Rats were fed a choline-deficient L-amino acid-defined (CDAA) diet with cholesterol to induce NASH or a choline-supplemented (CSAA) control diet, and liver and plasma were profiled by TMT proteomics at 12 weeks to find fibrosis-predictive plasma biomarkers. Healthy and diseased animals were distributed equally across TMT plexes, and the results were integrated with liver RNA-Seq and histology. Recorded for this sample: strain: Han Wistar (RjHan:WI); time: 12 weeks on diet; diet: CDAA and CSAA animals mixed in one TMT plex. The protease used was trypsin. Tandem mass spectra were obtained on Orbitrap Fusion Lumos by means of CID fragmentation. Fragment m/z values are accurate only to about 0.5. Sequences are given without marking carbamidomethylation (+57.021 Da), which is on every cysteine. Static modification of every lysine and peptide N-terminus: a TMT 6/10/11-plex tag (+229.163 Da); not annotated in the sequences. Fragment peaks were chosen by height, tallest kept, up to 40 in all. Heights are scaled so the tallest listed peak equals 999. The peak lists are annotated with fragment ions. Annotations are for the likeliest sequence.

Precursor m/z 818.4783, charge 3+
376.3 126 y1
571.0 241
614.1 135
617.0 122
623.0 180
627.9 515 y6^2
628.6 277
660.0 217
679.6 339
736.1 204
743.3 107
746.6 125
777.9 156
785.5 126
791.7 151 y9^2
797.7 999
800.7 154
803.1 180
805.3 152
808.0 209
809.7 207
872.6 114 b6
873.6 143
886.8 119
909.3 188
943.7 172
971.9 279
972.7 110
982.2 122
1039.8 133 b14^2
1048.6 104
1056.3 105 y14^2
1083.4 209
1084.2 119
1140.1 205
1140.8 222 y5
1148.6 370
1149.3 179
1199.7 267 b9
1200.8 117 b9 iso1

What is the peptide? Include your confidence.
LSALEEVIDNPFYKK
Estimated confidence: 99%
Next best: nothing close

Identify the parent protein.
UDP-glucuronosyltransferase 2B2 (Ugt2b, P08541), residues 427 to 441; the same sequence is also encoded elsewhere (other genes: 2).

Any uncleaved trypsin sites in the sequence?
The number of missed sites is 1: after K14.

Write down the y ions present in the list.
y1, y5, y6, y9 and y14.